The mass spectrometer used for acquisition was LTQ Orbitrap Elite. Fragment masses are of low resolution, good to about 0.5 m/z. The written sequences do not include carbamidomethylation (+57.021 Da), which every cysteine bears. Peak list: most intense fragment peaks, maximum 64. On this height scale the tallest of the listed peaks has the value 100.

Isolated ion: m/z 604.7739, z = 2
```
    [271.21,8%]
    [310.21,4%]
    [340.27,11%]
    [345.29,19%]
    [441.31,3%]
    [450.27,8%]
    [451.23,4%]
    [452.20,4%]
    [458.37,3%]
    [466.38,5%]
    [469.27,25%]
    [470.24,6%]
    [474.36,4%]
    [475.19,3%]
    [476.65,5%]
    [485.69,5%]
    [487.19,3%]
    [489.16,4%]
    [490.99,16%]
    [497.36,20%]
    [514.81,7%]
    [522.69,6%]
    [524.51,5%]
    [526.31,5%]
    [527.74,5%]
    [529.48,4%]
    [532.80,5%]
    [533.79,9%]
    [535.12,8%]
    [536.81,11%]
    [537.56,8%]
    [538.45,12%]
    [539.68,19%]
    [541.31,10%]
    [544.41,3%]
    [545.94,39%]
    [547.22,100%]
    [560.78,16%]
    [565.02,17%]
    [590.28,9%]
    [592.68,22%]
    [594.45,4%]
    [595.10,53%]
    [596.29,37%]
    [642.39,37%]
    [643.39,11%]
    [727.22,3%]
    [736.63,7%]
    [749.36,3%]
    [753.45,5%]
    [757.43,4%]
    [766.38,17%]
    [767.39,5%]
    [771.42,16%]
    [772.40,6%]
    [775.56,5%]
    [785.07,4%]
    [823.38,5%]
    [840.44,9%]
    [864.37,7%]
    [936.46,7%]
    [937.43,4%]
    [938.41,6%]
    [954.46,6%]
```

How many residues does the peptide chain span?
A total of 10 residues.

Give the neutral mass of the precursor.
From (m/z − 1.00728) × 2 we get 1207.533 Da.

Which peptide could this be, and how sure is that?
RNS[Phospho]EPAEGLR
Assignment confidence: 99%
Also possible: none

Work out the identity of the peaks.
y3 at 345.29, y4 at 474.36, y6 at 642.39, y7 at 771.42, y8 at 938.41, b7 at 864.37, y7-H2O at 753.45, y8-H3PO4 at 840.44, y9-H3PO4 at 954.46, b3-H3PO4 at 340.27, b4-H3PO4 at 469.27, b7-H3PO4 at 766.38, b8-H3PO4 at 823.38, b9-H3PO4 at 936.46, b4-H3PO4 13C at 470.24, y6 13C at 643.39, b7-H3PO4 13C at 767.39, y7 13C at 772.40, b9-H3PO4 13C at 937.43